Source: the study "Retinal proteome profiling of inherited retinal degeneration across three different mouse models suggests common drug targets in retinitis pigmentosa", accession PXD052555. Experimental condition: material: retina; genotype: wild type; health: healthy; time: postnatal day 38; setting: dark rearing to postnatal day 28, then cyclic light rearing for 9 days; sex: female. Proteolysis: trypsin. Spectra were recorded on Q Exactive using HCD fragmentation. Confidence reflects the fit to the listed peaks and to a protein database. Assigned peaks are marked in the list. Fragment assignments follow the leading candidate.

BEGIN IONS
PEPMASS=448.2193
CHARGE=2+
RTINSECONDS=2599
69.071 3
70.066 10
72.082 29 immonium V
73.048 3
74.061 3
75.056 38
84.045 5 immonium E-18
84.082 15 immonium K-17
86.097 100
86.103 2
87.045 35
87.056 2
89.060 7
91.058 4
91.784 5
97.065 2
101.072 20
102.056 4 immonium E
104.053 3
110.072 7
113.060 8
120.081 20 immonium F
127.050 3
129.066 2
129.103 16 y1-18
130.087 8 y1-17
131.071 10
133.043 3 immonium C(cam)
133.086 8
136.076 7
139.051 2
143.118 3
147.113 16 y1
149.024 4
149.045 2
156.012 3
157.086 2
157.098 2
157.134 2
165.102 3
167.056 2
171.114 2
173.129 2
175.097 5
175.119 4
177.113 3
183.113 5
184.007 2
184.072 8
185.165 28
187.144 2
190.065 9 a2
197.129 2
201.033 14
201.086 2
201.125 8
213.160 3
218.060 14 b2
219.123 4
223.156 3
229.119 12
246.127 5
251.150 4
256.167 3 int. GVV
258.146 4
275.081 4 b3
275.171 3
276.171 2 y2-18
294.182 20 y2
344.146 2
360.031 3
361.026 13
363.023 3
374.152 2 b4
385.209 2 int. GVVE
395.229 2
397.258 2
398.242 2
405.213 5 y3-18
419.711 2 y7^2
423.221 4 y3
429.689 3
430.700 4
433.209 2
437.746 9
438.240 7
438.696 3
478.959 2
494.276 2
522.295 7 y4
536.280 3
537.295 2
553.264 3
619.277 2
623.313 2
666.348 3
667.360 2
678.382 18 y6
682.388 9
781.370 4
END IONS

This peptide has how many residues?
The peptide is 8 residues long.

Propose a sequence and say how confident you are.
GC[+57.0215]GVVEFK
Estimated confidence: 99%